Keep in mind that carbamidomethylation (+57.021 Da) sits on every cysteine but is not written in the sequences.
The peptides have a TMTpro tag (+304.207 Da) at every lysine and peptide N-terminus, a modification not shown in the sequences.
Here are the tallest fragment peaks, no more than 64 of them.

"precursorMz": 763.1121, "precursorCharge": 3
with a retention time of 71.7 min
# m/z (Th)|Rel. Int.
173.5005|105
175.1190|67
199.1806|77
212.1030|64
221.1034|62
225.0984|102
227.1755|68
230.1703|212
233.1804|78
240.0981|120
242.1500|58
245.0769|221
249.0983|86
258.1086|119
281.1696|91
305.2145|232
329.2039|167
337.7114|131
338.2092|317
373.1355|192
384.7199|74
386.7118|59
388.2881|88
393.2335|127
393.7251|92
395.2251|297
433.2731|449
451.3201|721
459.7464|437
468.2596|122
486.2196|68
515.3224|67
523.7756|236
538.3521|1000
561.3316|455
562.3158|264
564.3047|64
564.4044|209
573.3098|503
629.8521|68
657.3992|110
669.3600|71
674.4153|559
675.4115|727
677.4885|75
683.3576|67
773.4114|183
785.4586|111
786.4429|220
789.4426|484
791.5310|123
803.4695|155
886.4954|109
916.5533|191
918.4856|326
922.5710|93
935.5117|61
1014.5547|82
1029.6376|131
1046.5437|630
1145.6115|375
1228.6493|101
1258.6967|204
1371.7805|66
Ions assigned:
| m/z | ion |
|---|---|
| 451.3201 | y1 +K |
| 538.3521 | y2 +S |
| 675.4115 | y3 +H |
| 338.2092 | y3 2+ |
| 803.4695 | y4 +Q |
| 916.5533 | y5 +L |
| 1029.6376 | y6 +L |
| 515.3224 | y6 2+ |
| 433.2731 | b1 +Q |
| 561.3316 | b2 +Q |
| 674.4153 | b3 +L |
| 789.4426 | b4 +D |
| 918.4856 | b5 +E |
| 1046.5437 | b6 +Q |
| 1145.6115 | b7 +V |
| 1258.6967 | b8 +L |
| 1371.7805 | b9 +L |
| 657.3992 | y3-H2O |
| 329.2039 | y3-H2O 2+ |
| 785.4586 | y4-H2O |
| 786.4429 | y4-NH3 |
| 393.2335 | y4-H2O 2+ |
| 393.7251 | y4-NH3 2+ |
| 199.1806 | internal LL-CO |
| 225.0984 | internal HS |
| 227.1755 | internal LL |
| 240.0981 | internal EQ-H2O |
| 242.1500 | internal QL |
| 245.0769 | internal DE |
| 258.1086 | internal EQ |
| 373.1355 | internal DEQ |
| 486.2196 | internal QLDE |
| 305.2145 | whole tag |
Best hit: QQLDEQVLLLQHSK
Match confidence: 99%
Competing matches: -
Mass error: -2.1 ppm
Matched intensity: 68%
Bond coverage: 13 of 13
Order not shown by the fragments: none

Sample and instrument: Organism of origin: Rattus norvegicus. Conditions of this sample: material: whole brain. Digested with trypsin. Mass spectrometer Orbitrap Fusion, fragmentation HCD.